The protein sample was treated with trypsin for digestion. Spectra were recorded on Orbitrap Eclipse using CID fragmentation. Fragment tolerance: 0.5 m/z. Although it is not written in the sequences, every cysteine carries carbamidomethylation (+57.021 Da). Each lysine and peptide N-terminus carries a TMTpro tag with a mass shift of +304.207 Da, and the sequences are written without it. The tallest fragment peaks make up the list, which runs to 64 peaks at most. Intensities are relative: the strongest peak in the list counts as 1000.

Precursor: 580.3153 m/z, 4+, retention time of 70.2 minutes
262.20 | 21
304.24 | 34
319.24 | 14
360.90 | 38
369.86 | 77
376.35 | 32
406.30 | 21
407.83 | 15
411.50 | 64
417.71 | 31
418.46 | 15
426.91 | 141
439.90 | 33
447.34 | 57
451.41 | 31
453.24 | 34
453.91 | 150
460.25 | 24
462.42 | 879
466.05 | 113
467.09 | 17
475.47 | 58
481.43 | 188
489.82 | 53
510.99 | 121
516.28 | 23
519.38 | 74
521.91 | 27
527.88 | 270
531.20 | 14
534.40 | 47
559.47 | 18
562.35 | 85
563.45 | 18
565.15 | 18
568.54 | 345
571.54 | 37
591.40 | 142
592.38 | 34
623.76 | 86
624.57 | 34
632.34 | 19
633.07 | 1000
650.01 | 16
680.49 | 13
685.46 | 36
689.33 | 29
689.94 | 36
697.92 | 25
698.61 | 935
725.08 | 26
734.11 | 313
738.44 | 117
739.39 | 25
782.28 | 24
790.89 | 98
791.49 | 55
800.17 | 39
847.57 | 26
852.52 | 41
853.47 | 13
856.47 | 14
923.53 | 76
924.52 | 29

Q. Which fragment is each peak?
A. 451.41 is y1 +K, 304.24 is y2++ +R, 510.99 is y6++, 568.54 is y7++ +D, 633.07 is y8++ +E, 698.61 is y9++ +M, 466.05 is y9+++, 734.11 is y10++ +A, 376.35 is b1 +A, 447.34 is b2 +A, 534.40 is b3 +S, 591.40 is b4 +G, 738.44 is b5 +F, 852.52 is b6 +N, 426.91 is b6++, 923.53 is b7 +A, 462.42 is b7++, 685.46 is b11++, 527.88 is b8++ or y11+++, 790.89 is y11++ or b13-H2O++, 739.39 is b5 M+1, 853.47 is b6 M+1, 924.52 is b7 M+1

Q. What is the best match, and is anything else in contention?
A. {"AASGFNAMEDAQTLRK": 0.99}

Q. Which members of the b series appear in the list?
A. b1, b2, b3, b4, b5, b6, b7 and b11.

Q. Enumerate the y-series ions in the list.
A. y1, y2, y6, y7, y8, y9 and y10.

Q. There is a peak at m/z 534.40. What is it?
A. Ion: b3. m/z: 534.40. Corresponds to the first 3 residues (AAS), charge 1+.

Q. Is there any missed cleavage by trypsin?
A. Yes; the enzyme missed 1, after R15.